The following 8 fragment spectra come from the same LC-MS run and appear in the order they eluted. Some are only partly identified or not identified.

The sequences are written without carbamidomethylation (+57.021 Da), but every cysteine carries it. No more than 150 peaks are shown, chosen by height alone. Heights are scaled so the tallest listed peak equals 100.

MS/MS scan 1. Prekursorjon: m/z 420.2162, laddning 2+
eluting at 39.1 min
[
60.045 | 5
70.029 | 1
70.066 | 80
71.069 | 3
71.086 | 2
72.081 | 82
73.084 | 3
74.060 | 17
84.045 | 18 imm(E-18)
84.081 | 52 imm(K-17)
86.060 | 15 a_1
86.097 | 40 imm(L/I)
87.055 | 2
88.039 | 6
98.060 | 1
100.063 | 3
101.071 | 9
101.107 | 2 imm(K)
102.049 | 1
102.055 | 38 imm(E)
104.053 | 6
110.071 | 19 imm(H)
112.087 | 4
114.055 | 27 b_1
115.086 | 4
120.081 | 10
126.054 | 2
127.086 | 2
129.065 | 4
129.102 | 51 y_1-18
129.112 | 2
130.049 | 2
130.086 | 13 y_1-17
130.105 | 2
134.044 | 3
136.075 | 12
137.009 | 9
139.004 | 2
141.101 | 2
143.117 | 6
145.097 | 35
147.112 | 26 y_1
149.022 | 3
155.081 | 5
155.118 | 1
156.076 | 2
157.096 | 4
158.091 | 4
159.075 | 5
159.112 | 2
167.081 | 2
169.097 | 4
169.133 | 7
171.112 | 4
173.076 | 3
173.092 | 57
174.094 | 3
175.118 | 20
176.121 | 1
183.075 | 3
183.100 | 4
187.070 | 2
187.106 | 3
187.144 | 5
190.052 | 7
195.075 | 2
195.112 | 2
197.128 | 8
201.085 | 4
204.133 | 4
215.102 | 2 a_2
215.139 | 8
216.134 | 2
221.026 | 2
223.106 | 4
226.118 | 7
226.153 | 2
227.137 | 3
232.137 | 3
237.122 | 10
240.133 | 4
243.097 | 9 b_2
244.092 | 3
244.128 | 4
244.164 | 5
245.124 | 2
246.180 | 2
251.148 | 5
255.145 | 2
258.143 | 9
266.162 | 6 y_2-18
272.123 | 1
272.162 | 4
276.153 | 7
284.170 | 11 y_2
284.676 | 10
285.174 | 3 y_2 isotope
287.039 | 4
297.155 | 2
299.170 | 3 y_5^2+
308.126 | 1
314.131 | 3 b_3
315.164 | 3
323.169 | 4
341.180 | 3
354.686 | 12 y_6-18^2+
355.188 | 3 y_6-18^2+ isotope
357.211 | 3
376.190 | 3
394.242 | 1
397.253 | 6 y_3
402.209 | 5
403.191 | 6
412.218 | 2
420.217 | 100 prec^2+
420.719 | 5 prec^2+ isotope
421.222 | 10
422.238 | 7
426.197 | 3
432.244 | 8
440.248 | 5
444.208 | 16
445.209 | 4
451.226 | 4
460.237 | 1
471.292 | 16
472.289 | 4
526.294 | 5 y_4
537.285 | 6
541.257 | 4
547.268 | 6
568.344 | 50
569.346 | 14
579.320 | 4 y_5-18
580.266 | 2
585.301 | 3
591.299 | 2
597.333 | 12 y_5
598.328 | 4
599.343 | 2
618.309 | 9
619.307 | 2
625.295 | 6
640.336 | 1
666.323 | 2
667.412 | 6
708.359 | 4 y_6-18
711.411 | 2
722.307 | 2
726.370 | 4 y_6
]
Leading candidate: [Acetyl]-AEAELHK
Assignment confidence: high, 99%
Next best: nothing close
Modified residues: acetylation on the N-terminus | Precursor mass error: -0.8 ppm | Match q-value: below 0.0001 | Measured neutral mass: 838.418 Da
Further peaks fit a co-eluting peptide: KDEAPVADGVEK, 3+, precursor 419.88. Ions: b_2 244.128; y_2 276.153; y_4 432.244; b_4 444.208; b_5 541.257; y_5 547.268; y_6 618.309

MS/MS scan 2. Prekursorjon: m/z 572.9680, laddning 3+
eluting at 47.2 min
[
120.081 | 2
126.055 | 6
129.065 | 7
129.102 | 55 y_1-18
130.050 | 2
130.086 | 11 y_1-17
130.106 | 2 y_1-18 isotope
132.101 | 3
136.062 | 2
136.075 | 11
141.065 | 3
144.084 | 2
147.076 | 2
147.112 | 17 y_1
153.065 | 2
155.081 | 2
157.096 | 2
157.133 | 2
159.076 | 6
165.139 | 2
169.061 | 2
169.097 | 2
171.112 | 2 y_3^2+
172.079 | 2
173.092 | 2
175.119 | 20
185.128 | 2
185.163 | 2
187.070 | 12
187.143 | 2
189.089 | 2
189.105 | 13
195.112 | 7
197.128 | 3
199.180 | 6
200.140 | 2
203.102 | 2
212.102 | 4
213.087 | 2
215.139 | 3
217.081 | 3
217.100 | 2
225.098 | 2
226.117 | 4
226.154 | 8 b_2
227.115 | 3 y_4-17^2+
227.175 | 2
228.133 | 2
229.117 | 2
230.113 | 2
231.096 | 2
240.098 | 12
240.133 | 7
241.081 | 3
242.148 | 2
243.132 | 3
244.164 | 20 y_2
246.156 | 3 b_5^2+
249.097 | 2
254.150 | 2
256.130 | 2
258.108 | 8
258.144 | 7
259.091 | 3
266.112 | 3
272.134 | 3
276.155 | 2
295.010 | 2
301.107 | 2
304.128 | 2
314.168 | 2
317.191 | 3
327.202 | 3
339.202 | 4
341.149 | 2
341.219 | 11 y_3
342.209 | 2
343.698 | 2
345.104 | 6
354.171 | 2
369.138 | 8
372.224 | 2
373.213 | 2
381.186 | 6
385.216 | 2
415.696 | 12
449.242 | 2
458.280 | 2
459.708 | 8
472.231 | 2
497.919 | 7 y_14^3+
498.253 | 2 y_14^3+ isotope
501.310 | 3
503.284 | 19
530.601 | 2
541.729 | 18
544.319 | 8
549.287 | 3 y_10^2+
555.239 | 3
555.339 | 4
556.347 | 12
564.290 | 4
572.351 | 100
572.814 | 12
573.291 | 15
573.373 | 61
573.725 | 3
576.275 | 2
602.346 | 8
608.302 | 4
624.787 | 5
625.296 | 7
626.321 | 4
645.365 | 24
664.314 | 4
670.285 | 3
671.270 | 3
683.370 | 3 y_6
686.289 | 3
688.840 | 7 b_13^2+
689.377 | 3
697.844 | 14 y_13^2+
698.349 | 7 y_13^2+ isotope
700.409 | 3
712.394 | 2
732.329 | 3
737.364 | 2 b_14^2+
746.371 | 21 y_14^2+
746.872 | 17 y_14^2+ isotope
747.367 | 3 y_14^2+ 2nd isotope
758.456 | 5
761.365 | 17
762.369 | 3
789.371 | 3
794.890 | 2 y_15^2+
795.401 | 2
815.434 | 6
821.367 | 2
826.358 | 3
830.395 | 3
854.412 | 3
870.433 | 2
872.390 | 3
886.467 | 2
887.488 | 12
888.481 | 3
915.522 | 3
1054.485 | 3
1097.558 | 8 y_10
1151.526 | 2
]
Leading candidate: KPPPAEPTSERGEPPK
Assignment confidence: high, 99%
Next best: nothing close
Modified residues: none | Precursor mass error: -1.2 ppm | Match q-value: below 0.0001 | Measured neutral mass: 1715.882 Da

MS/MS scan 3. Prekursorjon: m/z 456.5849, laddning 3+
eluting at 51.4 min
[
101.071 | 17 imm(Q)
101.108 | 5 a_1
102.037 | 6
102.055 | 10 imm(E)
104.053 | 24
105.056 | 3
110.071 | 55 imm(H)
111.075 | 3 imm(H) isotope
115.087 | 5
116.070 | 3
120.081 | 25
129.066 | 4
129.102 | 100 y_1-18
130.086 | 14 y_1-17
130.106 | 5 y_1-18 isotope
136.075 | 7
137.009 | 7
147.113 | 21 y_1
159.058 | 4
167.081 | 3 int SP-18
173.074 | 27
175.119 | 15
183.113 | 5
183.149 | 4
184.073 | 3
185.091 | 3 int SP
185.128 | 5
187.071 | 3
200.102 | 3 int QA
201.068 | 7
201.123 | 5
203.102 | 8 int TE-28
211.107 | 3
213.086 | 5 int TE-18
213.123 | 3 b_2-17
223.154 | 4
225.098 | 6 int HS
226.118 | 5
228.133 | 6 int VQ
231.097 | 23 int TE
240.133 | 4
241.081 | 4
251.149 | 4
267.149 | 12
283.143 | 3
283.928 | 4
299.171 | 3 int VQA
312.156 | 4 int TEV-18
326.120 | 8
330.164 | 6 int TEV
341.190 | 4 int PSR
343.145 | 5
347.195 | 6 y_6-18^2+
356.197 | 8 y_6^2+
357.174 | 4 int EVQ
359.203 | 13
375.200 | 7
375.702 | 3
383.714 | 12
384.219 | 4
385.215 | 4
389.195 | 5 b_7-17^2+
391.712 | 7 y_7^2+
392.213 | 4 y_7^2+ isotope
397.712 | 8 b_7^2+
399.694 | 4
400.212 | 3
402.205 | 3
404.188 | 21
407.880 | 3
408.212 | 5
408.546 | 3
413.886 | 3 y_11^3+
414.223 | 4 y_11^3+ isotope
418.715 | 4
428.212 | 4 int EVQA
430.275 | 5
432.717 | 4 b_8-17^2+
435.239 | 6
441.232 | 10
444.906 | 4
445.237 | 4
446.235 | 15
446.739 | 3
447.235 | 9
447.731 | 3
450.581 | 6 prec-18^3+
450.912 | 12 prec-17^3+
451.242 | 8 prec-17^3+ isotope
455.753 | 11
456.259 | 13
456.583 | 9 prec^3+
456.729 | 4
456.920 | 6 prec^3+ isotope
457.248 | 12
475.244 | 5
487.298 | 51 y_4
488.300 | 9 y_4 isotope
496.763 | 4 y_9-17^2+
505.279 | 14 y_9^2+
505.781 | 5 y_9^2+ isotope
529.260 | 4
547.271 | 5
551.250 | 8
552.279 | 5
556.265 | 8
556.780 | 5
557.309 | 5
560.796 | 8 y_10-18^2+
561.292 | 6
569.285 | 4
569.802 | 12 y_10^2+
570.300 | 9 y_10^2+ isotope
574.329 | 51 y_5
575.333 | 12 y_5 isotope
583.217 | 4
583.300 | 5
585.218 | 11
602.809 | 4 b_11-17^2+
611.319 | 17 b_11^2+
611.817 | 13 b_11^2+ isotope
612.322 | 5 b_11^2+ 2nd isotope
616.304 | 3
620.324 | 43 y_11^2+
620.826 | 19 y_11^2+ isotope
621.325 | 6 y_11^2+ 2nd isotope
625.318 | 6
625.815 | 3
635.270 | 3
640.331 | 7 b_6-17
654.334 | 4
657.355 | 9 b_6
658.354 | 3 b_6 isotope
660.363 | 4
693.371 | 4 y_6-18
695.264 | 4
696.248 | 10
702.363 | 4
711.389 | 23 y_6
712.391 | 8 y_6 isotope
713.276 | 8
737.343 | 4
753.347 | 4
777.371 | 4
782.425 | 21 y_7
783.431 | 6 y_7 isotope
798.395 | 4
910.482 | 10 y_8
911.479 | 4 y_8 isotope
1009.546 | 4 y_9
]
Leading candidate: KTEVQAHSPSRK
Assignment confidence: high, 99%
Next best: nothing close
Modified residues: none | Precursor mass error: +0.8 ppm | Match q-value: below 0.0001 | Measured neutral mass: 1366.733 Da

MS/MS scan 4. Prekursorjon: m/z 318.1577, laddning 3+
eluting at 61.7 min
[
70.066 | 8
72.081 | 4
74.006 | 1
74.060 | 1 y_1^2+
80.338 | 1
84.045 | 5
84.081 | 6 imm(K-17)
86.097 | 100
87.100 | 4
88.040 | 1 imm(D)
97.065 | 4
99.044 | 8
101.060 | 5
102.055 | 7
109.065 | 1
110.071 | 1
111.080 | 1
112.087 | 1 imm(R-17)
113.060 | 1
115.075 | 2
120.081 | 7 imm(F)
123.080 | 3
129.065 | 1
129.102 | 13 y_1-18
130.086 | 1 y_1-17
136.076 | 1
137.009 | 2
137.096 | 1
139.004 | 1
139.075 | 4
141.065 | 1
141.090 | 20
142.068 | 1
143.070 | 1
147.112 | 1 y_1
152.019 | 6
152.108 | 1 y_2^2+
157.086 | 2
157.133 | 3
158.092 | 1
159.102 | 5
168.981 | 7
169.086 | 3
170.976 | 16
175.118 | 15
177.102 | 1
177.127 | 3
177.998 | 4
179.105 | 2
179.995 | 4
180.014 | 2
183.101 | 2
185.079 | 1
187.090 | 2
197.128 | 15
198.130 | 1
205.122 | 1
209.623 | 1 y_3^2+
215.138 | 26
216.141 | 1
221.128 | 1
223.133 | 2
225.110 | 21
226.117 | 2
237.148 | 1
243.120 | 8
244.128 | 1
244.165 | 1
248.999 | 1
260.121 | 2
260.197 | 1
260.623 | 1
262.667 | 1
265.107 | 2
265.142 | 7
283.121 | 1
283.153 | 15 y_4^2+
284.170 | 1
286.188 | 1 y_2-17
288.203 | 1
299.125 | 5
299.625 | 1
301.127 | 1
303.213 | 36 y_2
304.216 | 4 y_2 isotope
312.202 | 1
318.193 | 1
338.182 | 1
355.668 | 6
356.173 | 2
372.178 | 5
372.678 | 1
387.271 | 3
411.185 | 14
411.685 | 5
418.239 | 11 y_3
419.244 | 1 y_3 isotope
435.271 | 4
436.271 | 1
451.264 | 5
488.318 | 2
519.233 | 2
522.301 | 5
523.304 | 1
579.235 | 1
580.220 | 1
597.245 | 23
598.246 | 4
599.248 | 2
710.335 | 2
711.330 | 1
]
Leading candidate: WSNFDRK
Assignment confidence: low, 50%
Next best: nothing close
Measured neutral mass: 951.451 Da

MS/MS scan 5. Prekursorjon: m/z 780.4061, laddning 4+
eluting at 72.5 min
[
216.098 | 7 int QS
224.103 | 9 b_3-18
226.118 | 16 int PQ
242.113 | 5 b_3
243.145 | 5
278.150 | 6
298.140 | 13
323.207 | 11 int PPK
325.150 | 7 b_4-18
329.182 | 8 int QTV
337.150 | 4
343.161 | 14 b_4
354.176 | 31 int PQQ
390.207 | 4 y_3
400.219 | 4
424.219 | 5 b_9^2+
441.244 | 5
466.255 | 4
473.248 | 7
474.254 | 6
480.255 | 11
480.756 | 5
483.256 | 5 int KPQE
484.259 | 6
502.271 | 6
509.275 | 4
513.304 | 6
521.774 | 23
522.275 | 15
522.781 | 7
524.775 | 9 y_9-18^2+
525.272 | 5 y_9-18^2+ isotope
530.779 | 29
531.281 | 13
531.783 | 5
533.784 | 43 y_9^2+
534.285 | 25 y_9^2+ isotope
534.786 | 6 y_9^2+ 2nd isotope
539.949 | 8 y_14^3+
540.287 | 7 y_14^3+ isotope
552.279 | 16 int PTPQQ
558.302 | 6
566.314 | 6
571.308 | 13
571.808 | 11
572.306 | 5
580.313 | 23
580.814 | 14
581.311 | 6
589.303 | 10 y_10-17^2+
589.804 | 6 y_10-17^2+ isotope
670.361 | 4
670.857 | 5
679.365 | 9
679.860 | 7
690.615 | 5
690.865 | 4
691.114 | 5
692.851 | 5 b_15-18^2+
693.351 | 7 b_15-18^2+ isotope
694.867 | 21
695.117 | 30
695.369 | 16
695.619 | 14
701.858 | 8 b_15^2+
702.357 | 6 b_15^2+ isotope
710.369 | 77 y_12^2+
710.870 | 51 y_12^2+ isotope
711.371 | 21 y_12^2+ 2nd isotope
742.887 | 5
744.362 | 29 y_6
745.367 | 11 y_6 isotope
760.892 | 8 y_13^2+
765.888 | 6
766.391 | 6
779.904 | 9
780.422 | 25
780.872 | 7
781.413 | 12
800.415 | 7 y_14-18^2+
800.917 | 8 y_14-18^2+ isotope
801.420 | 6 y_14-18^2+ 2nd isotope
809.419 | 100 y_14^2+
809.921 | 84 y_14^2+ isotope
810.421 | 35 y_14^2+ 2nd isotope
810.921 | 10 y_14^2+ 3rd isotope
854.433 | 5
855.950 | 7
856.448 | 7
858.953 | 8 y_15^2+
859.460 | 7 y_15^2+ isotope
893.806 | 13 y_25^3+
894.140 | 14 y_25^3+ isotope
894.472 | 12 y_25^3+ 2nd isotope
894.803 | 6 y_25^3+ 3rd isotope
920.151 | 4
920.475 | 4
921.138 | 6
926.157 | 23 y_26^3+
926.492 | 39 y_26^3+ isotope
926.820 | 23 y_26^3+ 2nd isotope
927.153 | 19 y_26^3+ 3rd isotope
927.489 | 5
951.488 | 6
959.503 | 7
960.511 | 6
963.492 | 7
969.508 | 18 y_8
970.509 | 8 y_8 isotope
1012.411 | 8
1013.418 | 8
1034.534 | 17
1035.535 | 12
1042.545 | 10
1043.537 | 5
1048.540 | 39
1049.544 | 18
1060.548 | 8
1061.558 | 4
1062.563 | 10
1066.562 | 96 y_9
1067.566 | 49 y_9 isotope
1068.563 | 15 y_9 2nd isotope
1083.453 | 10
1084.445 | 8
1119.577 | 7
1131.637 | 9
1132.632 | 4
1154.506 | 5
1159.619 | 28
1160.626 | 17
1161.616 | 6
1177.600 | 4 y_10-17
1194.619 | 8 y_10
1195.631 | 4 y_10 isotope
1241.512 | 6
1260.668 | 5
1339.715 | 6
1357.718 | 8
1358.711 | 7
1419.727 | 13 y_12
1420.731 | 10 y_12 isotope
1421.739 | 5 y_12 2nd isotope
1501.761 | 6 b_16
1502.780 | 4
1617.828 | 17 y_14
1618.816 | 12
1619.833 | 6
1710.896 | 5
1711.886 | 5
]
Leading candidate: GSPTPPGPRPTAGQTVPTPQQPPKPQEQSR
Assignment confidence: fairly high, 90%
Next best: nothing close
Modified residues: none | Precursor mass error: -0.1 ppm | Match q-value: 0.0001 | Measured neutral mass: 3117.595 Da

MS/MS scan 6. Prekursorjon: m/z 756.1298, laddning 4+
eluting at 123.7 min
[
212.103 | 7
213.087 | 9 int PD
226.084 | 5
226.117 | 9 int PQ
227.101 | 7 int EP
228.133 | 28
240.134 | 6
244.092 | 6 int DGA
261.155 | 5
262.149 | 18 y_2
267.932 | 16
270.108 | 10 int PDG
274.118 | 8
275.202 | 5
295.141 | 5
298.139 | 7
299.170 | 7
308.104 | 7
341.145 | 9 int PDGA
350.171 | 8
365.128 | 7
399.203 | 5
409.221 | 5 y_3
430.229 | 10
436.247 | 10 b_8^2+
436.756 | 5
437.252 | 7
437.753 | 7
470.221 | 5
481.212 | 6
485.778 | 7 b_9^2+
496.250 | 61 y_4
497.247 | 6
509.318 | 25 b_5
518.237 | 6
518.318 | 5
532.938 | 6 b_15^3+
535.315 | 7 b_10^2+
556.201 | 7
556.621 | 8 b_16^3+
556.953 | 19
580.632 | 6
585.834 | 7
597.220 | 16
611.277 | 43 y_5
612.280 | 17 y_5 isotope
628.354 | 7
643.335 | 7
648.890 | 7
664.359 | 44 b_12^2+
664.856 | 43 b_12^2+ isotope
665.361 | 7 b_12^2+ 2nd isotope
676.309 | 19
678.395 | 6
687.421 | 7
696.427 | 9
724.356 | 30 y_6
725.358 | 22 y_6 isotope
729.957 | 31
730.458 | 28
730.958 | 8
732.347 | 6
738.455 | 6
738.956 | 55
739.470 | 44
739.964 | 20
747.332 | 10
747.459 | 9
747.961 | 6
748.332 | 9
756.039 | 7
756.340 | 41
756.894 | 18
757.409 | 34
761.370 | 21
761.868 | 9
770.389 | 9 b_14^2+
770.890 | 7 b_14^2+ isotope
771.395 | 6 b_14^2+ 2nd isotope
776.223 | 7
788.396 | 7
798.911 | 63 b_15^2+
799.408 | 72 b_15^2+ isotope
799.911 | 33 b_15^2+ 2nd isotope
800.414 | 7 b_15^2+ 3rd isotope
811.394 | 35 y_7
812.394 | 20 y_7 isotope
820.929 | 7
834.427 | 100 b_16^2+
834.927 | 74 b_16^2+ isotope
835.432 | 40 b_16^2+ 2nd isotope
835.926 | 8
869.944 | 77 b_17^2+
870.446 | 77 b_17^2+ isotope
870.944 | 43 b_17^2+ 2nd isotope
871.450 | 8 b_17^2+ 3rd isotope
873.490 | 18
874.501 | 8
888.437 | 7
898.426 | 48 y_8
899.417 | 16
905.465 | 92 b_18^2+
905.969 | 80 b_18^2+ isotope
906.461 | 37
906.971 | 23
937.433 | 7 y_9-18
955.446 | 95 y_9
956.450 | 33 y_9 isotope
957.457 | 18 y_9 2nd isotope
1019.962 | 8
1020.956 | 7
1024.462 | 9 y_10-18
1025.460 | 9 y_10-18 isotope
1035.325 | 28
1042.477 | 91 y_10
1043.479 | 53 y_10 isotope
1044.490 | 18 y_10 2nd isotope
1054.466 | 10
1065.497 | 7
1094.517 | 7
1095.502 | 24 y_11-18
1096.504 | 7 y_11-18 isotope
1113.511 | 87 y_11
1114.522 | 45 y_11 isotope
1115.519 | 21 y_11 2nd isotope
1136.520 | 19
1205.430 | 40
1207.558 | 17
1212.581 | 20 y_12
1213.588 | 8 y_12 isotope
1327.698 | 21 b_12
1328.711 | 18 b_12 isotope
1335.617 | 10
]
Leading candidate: VRGPVPQHVVEEPDGAAAVASGSSLDSFSR
Assignment confidence: high, 99%
Next best: nothing close
Modified residues: none | Precursor mass error: -1.7 ppm | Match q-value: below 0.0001 | Measured neutral mass: 3020.490 Da

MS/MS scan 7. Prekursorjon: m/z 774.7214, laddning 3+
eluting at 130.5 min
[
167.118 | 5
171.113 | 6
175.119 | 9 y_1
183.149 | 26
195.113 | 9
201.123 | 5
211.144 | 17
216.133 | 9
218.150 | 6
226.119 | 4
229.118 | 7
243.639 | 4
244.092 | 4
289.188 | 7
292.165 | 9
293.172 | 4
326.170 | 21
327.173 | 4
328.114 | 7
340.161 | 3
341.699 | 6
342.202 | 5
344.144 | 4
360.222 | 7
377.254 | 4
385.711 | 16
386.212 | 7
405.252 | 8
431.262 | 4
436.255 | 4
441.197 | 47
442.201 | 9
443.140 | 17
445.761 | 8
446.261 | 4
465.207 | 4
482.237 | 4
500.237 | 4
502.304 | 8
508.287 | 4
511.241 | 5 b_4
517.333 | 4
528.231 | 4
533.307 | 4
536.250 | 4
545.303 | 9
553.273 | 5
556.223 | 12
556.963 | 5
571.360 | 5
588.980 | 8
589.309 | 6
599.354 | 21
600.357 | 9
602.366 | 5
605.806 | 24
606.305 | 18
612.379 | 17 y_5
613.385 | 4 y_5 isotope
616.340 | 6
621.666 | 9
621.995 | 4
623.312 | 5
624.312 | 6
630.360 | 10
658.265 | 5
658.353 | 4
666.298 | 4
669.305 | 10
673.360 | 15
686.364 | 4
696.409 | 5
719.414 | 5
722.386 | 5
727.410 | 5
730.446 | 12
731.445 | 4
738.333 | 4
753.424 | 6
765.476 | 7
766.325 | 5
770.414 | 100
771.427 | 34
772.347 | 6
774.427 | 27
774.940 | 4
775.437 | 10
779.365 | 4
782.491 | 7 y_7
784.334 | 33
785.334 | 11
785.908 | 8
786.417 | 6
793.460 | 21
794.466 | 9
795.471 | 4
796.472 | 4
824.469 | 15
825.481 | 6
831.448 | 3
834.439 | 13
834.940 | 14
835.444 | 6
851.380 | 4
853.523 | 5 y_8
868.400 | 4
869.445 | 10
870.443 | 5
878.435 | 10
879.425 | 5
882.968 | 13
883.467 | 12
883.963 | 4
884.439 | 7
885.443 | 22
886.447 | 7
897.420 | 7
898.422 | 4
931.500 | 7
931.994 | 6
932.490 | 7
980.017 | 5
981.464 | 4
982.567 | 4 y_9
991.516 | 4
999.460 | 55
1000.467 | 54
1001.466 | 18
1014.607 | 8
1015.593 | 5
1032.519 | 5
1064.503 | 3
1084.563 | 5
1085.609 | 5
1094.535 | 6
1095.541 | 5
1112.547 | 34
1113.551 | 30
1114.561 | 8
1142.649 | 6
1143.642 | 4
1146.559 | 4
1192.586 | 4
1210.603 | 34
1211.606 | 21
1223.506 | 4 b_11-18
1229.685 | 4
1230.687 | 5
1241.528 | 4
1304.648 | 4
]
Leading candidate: [Gln->pyro-Glu]-QGWRPSSQEDSVEAGLPLQVR
Assignment confidence: fairly high, 90%
Next best: nothing close
Modified residues: cyclisation to pyroglutamate on the N-terminus | Precursor mass error: +1.0 ppm | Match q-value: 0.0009 | Measured neutral mass: 2321.142 Da

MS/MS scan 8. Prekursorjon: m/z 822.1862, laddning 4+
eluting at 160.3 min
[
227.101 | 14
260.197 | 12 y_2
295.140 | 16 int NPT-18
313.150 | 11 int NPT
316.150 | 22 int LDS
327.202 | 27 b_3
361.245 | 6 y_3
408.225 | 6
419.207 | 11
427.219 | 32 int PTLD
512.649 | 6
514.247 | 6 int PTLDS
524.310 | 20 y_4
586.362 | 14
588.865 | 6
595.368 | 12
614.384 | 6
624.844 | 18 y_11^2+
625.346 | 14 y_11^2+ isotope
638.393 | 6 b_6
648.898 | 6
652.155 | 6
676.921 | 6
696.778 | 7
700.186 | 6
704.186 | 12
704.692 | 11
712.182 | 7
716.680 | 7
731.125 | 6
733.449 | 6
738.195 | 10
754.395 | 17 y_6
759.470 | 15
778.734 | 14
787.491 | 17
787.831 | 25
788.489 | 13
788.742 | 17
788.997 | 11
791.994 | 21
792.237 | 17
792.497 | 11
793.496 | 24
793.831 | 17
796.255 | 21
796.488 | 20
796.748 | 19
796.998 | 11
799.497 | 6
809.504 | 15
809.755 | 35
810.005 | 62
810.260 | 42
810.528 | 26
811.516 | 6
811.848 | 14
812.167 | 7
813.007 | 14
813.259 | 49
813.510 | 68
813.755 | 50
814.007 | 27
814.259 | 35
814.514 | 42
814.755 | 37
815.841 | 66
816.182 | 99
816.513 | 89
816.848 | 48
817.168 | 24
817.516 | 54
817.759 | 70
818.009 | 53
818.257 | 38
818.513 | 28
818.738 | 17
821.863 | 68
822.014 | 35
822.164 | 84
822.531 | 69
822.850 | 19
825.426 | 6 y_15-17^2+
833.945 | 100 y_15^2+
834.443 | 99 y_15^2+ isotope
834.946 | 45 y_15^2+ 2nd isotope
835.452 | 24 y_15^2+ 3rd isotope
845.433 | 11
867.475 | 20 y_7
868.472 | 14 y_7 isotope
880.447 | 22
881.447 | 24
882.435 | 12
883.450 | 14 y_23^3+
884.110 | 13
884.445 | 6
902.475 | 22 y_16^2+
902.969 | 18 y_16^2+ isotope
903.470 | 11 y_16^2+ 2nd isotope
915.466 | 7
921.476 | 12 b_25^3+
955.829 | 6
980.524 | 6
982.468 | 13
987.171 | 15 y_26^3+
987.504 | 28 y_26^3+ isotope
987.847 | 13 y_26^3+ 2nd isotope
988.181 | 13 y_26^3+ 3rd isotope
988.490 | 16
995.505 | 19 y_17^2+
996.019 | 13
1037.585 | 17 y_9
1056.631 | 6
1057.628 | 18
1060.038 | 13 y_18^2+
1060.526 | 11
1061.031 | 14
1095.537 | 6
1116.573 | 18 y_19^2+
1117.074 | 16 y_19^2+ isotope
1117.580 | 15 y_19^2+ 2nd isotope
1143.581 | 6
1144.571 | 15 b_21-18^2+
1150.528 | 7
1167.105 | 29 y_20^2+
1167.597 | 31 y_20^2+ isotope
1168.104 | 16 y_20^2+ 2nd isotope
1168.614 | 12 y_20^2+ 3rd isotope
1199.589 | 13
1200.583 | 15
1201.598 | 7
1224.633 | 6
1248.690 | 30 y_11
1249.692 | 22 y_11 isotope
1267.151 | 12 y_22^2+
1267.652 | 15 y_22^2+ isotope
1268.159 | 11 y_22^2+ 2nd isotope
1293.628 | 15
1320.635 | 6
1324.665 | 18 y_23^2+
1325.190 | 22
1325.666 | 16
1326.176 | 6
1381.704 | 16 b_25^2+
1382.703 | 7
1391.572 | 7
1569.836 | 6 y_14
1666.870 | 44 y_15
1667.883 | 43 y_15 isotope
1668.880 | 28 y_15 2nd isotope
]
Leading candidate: IVNPTLDSLTLEWHPPSHPNGILTEYTLK
Assignment confidence: high, 99%
Next best: nothing close
Modified residues: none | Precursor mass error: +2.3 ppm | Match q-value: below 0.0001 | Measured neutral mass: 3284.716 Da

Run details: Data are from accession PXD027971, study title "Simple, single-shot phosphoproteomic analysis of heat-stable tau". Species listed for the study: Macaca mulatta and Rattus norvegicus. Enzyme used for proteolysis: trypsin. Instrument used: Q Exactive.